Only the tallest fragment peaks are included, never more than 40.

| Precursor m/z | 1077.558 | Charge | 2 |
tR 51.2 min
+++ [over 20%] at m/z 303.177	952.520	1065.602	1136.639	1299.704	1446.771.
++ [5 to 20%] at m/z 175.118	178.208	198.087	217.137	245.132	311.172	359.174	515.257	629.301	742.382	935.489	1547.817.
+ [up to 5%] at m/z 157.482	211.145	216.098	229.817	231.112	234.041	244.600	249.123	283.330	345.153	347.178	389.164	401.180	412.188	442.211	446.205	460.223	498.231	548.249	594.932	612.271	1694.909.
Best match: MLNTFTFYAIPILNPDGAR
P(correct): 99%
Modified residues: none
Elemental formula: C100H152N24O27S
Monoisotopic mass: 2153.0979 Da
Matched intensity: 88%
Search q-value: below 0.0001
Residues whose order the peaks leave open: M1-L2, P11-I12, P15-D16, G17-A18
Ions assigned: y1+ at 175.118, internal NT-H2O at 198.087, internal IP at 211.145, internal NT at 216.098, a2+ at 217.137, internal TF-H2O at 231.112, b2+ at 245.132, internal TF at 249.123, y3+ at 303.177, b3+ at 359.174, y4-NH3+ at 401.180, internal TFY at 412.188, b4-H2O+ at 442.211, b4+ at 460.223, y5-NH3+ at 498.231, y5+ at 515.257, y6-NH3+ at 612.271, y6+ at 629.301, y7+ at 742.382, y9-NH3+ at 935.489, y9+ at 952.520, y10+ at 1065.602, y11+ at 1136.639, y12+ at 1299.704, y13+ at 1446.771, y14+ at 1547.817

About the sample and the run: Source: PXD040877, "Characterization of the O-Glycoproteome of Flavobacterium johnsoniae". Origin (species): Flavobacterium johnsoniae UW101. Recorded for this sample: strain: UW101; extract: SDS-PAGE gel bands, trypsin digest. Proteolysis was carried out with trypsin. Note that the instrument was Orbitrap Fusion Lumos.